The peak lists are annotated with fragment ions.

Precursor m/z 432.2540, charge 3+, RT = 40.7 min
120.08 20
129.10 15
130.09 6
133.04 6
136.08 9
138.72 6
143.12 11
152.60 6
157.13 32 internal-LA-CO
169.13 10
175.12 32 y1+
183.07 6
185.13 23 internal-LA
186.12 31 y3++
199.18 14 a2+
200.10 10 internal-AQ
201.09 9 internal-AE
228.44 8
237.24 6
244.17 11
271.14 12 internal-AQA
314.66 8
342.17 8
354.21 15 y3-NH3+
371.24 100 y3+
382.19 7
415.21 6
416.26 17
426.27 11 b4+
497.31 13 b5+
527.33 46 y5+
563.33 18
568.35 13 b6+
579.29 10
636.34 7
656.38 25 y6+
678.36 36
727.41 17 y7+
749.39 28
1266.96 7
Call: ILAQAAAEGVPVR (0.98)
Mods: none
Molecular formula: C57H99N17O17
Monoisotopic mass: 1293.7405 Da
Bonds covered: 7 of 12
Observed mass: 1293.740 Da

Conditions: The sample was sourced from Rattus norvegicus. The protease used was trypsin. The peptide ions were fragmented by HCD; the mass spectrometer was Orbitrap Fusion.